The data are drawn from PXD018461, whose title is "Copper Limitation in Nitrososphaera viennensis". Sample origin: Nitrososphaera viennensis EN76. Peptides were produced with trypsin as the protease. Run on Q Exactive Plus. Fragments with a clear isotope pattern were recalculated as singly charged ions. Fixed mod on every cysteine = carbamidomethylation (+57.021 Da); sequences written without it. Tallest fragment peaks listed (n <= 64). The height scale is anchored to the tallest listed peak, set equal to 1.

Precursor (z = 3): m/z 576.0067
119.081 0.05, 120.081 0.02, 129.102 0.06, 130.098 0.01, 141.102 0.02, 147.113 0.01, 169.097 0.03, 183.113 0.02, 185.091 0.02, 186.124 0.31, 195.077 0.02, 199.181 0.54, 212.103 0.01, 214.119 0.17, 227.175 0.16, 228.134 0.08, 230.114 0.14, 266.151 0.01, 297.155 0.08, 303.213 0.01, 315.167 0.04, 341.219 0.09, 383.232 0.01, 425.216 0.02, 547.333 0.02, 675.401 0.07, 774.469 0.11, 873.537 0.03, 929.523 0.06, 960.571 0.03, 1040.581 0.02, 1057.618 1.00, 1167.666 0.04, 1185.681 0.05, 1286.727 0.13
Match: LLNVTQPSVVQMLRK (prob. 99%)
Modifications: none
Elemental formula: C76H136N22O21S
Theoretical neutral mass: 1724.9971 Da
Error: +0.7 ppm
Protein match: Putative iron (Metal) dependent repressor, DtxR family (NVIE_007560, A0A060HE87)
Taxon: Nitrososphaera viennensis
Residues whose order the peaks leave open: M12-L13
What each peak is: {"y(9)": 1057.618, "a(2)": 199.181, "internal NV-CO": 186.124, "internal NV": 214.119, "b(2)": 227.175, "internal TQ": 230.114, "y(11)": 1286.727, "y(6)": 774.469, "b(3)": 341.219, "internal LN": 228.134, "internal NVT-H2O": 297.155, "y(5)": 675.401, "y(1)-H2O": 129.102, "y(10)": 1185.681, "internal NVT": 315.167, "y(10)-H2O": 1167.666, "y(7)": 873.537, "y(8)": 960.571, "y(4)": 547.333, "internal PS": 185.091, "y(9)-NH3": 1040.581, "internal TQ-H2O": 212.103, "y(2)": 303.213, "internal PSVV": 383.232, "y(1)": 147.113}